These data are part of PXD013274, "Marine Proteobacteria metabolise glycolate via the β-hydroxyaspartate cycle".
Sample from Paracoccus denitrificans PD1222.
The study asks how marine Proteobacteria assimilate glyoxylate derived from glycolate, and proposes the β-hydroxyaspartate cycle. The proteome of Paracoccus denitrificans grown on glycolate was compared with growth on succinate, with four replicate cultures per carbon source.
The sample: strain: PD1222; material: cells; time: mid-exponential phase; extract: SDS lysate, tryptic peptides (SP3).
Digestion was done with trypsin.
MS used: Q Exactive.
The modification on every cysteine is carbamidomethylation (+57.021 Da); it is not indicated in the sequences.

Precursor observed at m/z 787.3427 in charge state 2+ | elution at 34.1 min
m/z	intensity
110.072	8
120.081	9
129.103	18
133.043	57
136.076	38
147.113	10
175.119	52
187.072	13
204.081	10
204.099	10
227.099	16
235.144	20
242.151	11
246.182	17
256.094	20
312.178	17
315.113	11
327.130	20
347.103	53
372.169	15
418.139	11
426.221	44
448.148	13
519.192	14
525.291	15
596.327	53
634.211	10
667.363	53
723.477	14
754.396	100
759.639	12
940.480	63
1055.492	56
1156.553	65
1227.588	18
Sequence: GECATDWSAAVNHR, secure, 99%
PTMs: only the fixed ones | Monoisotopic mass: 1572.6739 Da | Precursor error: -2.0 ppm | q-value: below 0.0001 | Source protein: Aminopyrimidine aminohydrolase (Pden_3673, A1B896) | Residues: 11-24 | Species: Paracoccus denitrificans | Order taken from the database: G1-E2
Assignments: 110.072 (immonium H), 133.043 (immonium C(cam)), 175.119 (y1), 187.072 (b2), 242.151 (int AAV), 312.178 (y2), 347.103 (b3), 418.139 (b4), 426.221 (y3), 448.148 (int CATD), 519.192 (b5), 525.291 (y4), 596.327 (y5), 634.211 (b6), 667.363 (y6), 754.396 (y7), 940.480 (y8), 1156.553 (y10), 1227.588 (y11)